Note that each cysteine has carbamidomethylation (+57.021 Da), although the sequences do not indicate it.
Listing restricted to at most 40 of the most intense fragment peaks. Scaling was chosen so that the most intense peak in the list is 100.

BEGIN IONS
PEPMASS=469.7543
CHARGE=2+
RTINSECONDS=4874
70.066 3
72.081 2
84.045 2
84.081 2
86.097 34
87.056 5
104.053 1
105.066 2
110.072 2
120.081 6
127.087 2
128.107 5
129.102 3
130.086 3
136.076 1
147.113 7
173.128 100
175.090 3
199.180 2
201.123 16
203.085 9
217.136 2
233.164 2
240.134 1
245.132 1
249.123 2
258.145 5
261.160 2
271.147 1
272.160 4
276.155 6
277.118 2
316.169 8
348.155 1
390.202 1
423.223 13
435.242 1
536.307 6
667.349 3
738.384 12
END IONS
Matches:
- SIAMIFEK: 99%
Molecular formula: C43H71N9O12S; Share of listed intensity explained: 90%; Bonds covered: 6 of 7; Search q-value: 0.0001; Protein's organism: Dicentrarchus labrax
Assignments:
147.113,y1 +K
276.155,y2 +E
423.223,y3 +F
536.307,y4 +I
667.349,y5 +M
738.384,y6 +A
201.123,b2 +SI
272.160,b3 +A
129.102,y1-H2O
130.086,y1-NH3
258.145,y2-H2O
173.128,a2
175.090,AM-CO internal
203.085,AM internal
217.136,MI-CO internal
233.164,IF-CO internal
245.132,MI internal
249.123,FE-CO internal
261.160,IF internal
277.118,FE internal
316.169,IAM internal
390.202,IFE internal
84.045,E-H2O immonium
84.081,K-NH3 immonium
86.097,L/I immonium
104.053,M immonium
120.081,F immonium

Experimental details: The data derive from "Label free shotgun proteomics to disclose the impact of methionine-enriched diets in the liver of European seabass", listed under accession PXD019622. The sample under study is from Dicentrarchus labrax. Sample conditions: material: liver; time: 85 days of feeding. Proteins were cut into peptides with trypsin. What were the spectra measured on? Q Exactive.